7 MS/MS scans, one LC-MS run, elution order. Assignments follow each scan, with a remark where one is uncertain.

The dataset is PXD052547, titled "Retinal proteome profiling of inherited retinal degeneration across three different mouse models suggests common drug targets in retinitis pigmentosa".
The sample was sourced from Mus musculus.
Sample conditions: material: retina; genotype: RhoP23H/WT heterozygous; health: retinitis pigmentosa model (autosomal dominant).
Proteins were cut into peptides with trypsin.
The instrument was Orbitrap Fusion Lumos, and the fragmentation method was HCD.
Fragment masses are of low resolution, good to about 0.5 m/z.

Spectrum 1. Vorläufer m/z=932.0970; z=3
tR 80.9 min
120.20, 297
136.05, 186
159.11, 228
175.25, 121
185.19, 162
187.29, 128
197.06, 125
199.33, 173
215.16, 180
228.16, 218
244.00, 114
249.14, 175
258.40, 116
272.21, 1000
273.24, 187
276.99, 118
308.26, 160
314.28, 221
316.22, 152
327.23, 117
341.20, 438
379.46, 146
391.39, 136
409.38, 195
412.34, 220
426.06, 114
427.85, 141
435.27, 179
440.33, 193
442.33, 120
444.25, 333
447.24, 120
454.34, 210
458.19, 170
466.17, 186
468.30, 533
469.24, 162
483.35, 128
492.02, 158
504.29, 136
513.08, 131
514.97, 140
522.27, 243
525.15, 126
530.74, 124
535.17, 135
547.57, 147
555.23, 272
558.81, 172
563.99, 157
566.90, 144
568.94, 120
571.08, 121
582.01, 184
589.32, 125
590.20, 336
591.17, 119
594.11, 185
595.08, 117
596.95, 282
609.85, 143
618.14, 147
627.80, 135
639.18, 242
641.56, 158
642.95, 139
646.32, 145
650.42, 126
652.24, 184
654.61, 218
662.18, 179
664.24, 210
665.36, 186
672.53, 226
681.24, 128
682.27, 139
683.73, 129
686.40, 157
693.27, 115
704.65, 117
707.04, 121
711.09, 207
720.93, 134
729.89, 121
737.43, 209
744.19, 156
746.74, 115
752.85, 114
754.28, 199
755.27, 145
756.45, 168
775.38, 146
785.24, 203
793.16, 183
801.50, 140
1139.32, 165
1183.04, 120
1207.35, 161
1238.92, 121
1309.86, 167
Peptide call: GTLSVMDQFAQEIATC[+57.0215]SSNN[+0.9840]GNPVPR
Match confidence: 0.80
Lower-ranked matches: none of these, 0.20
Ions assigned: {"imm. F": 120.20, "b(2)+": 159.11, "y(1)+": 175.25, "y(2)+ or b(3)+": 272.21, "b(4)-H2O+": 341.20, "b(5)+": 458.19, "y(4)+": 468.30, "y(4)+ M+1": 469.24, "b(6)+": 589.32, "b(13)++": 711.09, "y(7)+": 754.28}

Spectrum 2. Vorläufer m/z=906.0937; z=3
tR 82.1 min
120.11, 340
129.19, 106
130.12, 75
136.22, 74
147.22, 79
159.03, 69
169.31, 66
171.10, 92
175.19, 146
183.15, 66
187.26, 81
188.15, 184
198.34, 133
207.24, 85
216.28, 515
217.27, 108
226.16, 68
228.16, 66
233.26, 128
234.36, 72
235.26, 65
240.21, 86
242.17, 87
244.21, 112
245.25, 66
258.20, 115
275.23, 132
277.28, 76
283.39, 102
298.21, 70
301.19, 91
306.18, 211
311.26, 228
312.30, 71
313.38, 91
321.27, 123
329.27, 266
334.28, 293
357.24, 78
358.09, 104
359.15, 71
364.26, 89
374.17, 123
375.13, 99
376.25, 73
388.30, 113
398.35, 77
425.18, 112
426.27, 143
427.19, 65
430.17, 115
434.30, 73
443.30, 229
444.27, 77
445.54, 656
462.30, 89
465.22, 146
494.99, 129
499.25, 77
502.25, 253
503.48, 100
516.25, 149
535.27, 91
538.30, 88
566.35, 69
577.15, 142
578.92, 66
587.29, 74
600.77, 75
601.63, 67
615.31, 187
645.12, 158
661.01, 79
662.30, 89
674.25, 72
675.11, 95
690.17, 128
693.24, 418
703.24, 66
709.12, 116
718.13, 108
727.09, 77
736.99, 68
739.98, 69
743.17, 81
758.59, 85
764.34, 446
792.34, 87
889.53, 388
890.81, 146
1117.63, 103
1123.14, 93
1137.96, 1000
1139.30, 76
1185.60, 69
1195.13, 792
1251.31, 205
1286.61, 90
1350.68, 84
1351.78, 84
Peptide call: NTLNPYYNESFSFEVPFEQIQK plus a sodium ion in place of a proton (+21.982 Da), site not determined
Match confidence: 0.90
Lower-ranked matches: none found
Organism: Mus musculus
Ions assigned: {"imm. F": 120.11, "y(1)-H2O+": 129.19, "imm. Y": 136.22, "y(1)+": 147.22, "a(2)+": 188.15, "b(2)+": 216.28, "y(2)-NH3+": 258.20, "y(2)+": 275.23, "a(3)+": 301.19, "b(3)-H2O+": 311.26, "b(3)+": 329.27, "y(3)+": 388.30, "b(4)-H2O+": 425.18, "b(4)-NH3+": 426.27, "b(4)+": 443.30, "b(4)+ M+1": 444.27, "y(7)++": 445.54, "y(8)++": 494.99, "y(4)-NH3+": 499.25, "y(4)+": 516.25, "b(6)+": 703.24, "b(12)++": 727.09, "y(6)+": 792.34, "y(7)+": 889.53, "y(9)+": 1117.63, "y(18)++": 1137.96, "y(19)-H2O++": 1185.60, "y(20)++": 1251.31, "y(11)+": 1351.78}

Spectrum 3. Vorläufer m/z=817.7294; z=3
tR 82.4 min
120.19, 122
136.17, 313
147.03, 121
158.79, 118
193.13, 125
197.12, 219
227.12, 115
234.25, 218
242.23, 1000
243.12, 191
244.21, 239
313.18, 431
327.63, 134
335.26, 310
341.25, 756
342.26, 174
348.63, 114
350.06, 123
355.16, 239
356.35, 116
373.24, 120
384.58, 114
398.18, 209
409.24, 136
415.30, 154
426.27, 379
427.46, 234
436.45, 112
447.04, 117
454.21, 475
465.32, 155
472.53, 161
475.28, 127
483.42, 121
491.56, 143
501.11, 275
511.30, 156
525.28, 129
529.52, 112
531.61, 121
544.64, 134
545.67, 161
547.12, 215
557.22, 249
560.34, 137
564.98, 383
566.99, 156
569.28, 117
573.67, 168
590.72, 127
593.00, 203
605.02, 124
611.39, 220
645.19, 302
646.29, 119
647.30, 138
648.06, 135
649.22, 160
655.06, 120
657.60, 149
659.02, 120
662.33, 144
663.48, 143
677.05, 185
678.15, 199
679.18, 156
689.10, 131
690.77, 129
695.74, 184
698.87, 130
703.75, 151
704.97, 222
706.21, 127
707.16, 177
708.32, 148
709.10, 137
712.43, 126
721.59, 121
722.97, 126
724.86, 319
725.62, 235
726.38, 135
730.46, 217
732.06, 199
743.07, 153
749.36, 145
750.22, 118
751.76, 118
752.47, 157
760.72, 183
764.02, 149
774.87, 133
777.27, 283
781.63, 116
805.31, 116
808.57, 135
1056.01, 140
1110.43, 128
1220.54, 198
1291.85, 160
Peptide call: GALVLGYEGWLAGYQM[+15.9949]NFETSK selected as M+1
Match confidence: 0.90
Lower-ranked matches: none found
Organism: Mus musculus
Ions assigned: {"imm. F": 120.19, "imm. Y": 136.17, "y(2)+": 234.25, "b(3)+": 242.23, "y(3)+": 335.26, "b(4)+": 341.25, "b(5)+": 454.21, "a(6)+": 483.42, "b(6)+": 511.30, "y(5)+": 611.39, "y(10)+": 1220.54}

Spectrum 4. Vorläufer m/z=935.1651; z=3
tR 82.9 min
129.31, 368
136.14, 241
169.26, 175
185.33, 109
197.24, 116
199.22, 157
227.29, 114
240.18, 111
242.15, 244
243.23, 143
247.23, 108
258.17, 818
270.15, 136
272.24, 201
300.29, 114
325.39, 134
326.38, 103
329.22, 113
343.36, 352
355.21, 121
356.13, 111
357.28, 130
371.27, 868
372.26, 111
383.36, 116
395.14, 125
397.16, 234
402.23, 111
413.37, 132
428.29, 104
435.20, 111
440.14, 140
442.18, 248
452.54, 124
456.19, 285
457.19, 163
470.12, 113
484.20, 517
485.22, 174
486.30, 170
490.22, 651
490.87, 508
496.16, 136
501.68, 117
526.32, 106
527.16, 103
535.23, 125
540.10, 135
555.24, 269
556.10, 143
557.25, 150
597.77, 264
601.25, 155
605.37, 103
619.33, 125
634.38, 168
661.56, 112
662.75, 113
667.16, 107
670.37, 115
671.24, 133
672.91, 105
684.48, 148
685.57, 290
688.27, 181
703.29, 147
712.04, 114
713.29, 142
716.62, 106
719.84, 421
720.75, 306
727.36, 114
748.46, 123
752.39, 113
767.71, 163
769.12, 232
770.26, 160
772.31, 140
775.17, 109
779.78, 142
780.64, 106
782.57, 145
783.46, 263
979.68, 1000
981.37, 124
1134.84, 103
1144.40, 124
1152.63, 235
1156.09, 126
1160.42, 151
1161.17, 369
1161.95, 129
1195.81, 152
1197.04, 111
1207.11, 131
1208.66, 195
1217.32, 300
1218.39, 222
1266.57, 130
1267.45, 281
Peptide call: GAEILADTFK[+43.0058]DYAVSTVPVADSLHLK
Match confidence: 0.50
Lower-ranked matches: none of these, 0.50
Ions assigned: {"b(2)+ or y(1)-H2O+": 129.31, "imm. Y": 136.14, "b(3)-H2O+": 240.18, "b(3)+": 258.17, "b(4)+": 371.27, "b(4)+ M+1": 372.26, "y(3)+": 397.16, "b(5)+": 484.20, "b(5)+ M+1": 485.22, "y(9)++": 490.22, "b(6)+": 555.24, "b(7)+": 670.37, "b(12)++": 684.48, "b(13)++": 719.84, "y(7)+": 783.46, "y(9)+": 979.68, "y(22)++": 1217.32, "y(12)+": 1266.57}

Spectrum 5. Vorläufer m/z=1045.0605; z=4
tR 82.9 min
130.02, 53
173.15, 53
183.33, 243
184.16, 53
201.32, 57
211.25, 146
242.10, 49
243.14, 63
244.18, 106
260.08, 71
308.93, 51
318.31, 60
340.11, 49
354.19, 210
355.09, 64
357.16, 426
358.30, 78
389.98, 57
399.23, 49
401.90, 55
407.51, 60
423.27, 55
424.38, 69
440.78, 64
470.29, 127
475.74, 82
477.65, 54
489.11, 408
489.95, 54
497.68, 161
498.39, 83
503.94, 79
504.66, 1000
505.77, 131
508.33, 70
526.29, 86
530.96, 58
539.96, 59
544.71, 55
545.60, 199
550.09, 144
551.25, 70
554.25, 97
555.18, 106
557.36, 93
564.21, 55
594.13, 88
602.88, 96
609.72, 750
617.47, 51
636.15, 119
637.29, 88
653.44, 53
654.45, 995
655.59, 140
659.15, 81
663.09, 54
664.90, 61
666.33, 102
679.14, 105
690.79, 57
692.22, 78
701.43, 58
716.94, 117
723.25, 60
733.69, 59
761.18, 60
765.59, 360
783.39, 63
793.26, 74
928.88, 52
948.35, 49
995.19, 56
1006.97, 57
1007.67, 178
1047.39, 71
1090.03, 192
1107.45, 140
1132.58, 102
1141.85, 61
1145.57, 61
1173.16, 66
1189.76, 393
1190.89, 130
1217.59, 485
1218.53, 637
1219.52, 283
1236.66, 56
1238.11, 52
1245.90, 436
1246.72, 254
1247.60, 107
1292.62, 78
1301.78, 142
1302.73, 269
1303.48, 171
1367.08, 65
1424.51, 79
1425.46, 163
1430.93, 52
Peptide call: NAQHVEVESIPLPDMPHAPSN[+0.9840]ILIQDIPLPGAQPPSILK
Match confidence: 0.35
Lower-ranked matches: NAQHVEVESIPLPDMPHAPSNILIQDIPLPGAQPPSILK selected as M+1, 0.20; NAQHVEVESIPLPDMPHAPSNILIQDIPLPGAQ[+0.9840]PPSILK, 0.20; NAQHVEVESIPLPDMPHAPSNILIQ[+0.9840]DIPLPGAQPPSILK, 0.05; none of these, 0.20
Ions assigned (top candidate): {"y(1)-NH3+": 130.02, "y(2)-H2O+": 242.10, "y(2)-NH3+": 243.14, "y(2)+": 260.08, "b(6)++": 340.11, "b(9)++": 497.68, "y(10)++": 504.66, "b(5)+": 550.09, "b(5)+ M+1": 551.25, "b(10)++": 554.25, "y(5)+": 557.36, "b(11)++": 602.88, "y(12)++": 609.72, "y(6)+": 654.45, "y(6)+ M+1": 655.59, "b(6)+": 679.14, "b(14)++": 765.59, "y(10)+": 1007.67, "b(30)+++": 1090.03, "b(10)+": 1107.45, "b(22)++": 1189.76, "y(12)+": 1217.59, "b(23)++": 1245.90, "b(24)++": 1302.73, "y(27)++": 1430.93}

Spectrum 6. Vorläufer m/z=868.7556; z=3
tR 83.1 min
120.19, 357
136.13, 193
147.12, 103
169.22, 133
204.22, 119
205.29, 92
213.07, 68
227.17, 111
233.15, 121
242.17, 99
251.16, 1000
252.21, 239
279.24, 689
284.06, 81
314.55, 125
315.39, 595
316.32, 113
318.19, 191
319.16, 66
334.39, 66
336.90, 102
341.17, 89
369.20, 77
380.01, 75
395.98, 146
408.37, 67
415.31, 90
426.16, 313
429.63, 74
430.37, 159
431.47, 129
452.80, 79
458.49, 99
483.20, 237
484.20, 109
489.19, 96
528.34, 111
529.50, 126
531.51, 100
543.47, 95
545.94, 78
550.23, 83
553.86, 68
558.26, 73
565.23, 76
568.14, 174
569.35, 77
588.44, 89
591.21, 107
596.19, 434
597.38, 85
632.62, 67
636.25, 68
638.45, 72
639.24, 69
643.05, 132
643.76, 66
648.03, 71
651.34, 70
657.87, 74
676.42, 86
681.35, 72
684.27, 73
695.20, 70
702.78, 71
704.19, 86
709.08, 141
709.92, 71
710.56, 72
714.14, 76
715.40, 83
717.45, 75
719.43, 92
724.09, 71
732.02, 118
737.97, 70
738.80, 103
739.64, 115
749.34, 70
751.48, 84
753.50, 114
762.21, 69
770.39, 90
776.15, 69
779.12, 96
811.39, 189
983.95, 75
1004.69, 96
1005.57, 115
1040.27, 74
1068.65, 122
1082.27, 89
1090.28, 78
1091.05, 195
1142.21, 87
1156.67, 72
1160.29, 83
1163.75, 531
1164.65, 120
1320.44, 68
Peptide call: DYFGLLFQDHPEQK[+43.0058]NWLDPAK
Match confidence: 0.75
Lower-ranked matches: none of these, 0.25
Ions assigned: {"imm. F": 120.19, "imm. Y": 136.13, "y(1)+": 147.12, "a(2)+": 251.16, "b(2)+": 279.24, "y(3)+": 315.39, "b(3)+": 426.16, "y(4)+": 430.37, "b(4)+": 483.20, "y(5)+": 543.47, "b(5)+": 596.19, "b(5)+ M+1": 597.38, "y(10)++": 636.25, "b(12)++": 732.02, "y(12)++": 753.50, "y(18)++": 1090.28, "y(19)++": 1163.75}

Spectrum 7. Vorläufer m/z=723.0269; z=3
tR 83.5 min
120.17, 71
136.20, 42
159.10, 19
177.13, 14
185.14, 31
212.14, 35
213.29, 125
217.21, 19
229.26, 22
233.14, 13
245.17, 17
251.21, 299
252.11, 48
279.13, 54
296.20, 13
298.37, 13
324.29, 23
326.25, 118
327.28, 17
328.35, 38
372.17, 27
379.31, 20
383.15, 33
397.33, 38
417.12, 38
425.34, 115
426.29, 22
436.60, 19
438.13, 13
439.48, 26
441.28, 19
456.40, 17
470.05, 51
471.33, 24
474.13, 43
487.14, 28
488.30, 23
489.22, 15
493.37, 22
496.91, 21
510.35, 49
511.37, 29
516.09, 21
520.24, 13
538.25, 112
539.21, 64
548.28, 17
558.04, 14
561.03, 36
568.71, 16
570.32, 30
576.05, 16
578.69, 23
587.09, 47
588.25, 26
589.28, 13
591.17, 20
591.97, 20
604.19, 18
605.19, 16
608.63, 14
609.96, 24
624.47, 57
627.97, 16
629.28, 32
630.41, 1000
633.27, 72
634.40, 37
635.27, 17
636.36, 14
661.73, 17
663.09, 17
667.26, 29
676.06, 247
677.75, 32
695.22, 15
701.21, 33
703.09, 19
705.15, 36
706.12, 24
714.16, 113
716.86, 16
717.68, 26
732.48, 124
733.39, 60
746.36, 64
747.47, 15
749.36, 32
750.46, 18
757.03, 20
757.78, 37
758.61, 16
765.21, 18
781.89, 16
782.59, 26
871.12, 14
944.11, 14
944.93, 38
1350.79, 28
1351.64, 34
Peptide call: DYPDLVLPNFDMLYSHVK selected as M+1
Match confidence: 0.85
Lower-ranked matches: none of these, 0.15
Organism: Mus musculus
Ions assigned: {"imm. F": 120.17, "imm. Y": 136.20, "a(2)+": 251.21, "b(2)+": 279.13, "y(3)+": 383.15, "y(9)++": 570.32, "y(16)+++": 630.41, "y(5)+": 633.27, "y(5)+ M+1": 634.40, "y(11)++": 676.06, "y(12)++": 732.48, "y(6)+": 746.36, "y(6)+ M+1": 747.47, "y(11)+": 1350.79}